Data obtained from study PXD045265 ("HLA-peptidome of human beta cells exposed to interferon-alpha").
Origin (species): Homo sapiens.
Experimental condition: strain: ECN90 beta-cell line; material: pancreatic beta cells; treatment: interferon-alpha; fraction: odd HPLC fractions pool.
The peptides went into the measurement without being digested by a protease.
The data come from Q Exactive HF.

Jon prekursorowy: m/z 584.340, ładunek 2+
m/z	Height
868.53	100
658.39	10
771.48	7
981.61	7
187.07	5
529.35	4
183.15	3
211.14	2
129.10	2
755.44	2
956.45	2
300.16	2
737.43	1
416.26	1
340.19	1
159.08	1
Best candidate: GEIPLELQRL (99%)
PTMs: none
Matched intensity: 96%
Organism: Homo sapiens
Measured neutral mass: 1166.665 Da
Order not fixed by the main ion series: G1-E2, Q8-L10
Fragment ions: 868.53 (y7), 658.39 (y5), 771.48 (y6), 981.61 (y8), 187.07 (b2), 529.35 (y4), 183.15 (internal IP-CO), 211.14 (internal IP), 300.16 (b3), 737.43 (internal PLELQR), 416.26 (y3), 340.19 (internal EIP), 159.08 (a2)